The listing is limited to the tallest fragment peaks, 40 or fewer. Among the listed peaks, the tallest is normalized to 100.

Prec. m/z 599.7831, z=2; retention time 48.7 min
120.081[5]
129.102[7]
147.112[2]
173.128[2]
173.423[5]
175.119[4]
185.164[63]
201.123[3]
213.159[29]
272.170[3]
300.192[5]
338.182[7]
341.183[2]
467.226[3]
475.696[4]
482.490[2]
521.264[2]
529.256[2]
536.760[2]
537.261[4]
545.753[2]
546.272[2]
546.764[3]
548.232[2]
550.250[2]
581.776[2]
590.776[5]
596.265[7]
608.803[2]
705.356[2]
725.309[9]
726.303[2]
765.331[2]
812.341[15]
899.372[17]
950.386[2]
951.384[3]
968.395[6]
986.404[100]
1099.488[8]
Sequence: VLSSSEEEYR (confident)
Elemental formula: C50H79N13O21; Calculated monoisotopic mass: 1197.5513 Da; Mass error: +0.3 ppm; Bonds covered: 9 of 9; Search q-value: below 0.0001; Source protein: Na+/glutamate symporter (WMQ36_16790, A0ABV1DBV4); Species: Enterocloster hominis; Precursor neutral mass: 1197.552 Da; Stretches of unproven order: none
Ion assignments: 175.119 y1 | 338.182 y2 | 467.226 y3 | 596.265 y4 | 725.309 y5 | 812.341 y6 | 899.372 y7 | 986.404 y8 | 1099.488 y9 | 550.250 y9^2 | 213.159 b2 | 300.192 b3 | 968.395 y8-18 | 185.164 a2 | 590.776 precursor-18^2 | 173.128 int(LS-28) | 201.123 int(LS)

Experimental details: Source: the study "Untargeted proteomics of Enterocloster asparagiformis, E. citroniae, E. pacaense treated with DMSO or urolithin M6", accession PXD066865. Enzymatic digestion was performed using trypsin. The mass spectrometer was Orbitrap Fusion.